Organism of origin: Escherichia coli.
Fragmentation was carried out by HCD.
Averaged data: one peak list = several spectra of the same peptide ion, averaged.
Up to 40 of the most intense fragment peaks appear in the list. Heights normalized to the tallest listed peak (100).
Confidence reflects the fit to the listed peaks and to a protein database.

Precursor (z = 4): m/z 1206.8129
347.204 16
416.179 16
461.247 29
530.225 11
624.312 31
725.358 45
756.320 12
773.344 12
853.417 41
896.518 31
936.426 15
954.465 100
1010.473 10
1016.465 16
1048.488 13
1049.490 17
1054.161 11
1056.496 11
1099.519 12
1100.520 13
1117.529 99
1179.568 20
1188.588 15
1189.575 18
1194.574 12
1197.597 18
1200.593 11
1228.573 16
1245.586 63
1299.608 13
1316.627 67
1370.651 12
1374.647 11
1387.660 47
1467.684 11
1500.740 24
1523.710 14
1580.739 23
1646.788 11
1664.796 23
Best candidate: TDAQNTAAYIGN(+0.98)GDRAETYTGGLKYDAN(+0.98)NIYLAAQYTQTYNATR
Chance of being right: 55%
Next best: TDAQNTAAYIGN(+0.98)GDRAETYTGGLKYDANN(+0.98)IYLAAQYTQTYNATR [30%]; something unlisted [15%]
Same sequence; the site is what is uncertain.
Protein match: Outer membrane porin C (ompC, P06996)
Species: Escherichia coli
Matched peaks, taking the likeliest candidate:
- 347.204: y(3)
- 416.179: b(4)
- 461.247: y(4)
- 530.225: b(5)
- 624.312: y(5)
- 725.358: y(6)
- 756.320: b(8)-NH3
- 773.344: b(8)
- 853.417: y(7)
- 954.465: y(8)
- 1049.490: b(10)
- 1099.519: y(9)-H2O
- 1100.520: y(9)-H2O 13C
- 1117.529: y(9)
- 1245.586: y(10)
- 1299.608: y(11)-NH3
- 1316.627: y(11)
- 1387.660: y(12)
- 1500.740: y(13)
- 1646.788: y(14)-NH3